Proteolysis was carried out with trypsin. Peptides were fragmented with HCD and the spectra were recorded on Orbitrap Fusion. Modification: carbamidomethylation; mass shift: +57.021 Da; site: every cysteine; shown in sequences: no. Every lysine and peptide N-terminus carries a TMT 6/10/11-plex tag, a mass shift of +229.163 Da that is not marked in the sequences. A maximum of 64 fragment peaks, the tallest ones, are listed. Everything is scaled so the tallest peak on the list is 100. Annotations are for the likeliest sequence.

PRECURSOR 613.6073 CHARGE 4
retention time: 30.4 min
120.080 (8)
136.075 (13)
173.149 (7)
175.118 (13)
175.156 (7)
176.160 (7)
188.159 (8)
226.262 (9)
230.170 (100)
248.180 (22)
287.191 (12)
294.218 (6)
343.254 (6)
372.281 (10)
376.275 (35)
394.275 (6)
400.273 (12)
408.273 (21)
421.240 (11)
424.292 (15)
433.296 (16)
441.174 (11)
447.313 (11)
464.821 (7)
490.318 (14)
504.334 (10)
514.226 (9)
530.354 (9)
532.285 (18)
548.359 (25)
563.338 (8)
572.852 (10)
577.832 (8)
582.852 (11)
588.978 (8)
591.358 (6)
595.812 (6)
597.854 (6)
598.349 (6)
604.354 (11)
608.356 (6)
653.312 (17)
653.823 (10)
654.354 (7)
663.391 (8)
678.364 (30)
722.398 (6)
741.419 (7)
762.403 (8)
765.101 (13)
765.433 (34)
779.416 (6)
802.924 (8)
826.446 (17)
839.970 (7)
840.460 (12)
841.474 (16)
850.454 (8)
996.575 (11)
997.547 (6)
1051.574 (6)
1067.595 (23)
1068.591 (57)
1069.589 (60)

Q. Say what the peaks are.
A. 376.275 = y1+, 433.296 = y2+, 490.318 = y3+, 424.292 = y4++, 762.403 = y10++, 294.218 = b1++, 408.273 = b3++, 572.852 = b6++, 802.924 = b10++, 230.170 = whole tag

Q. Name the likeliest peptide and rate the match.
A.
- KVELSESEEDKGGK (99%)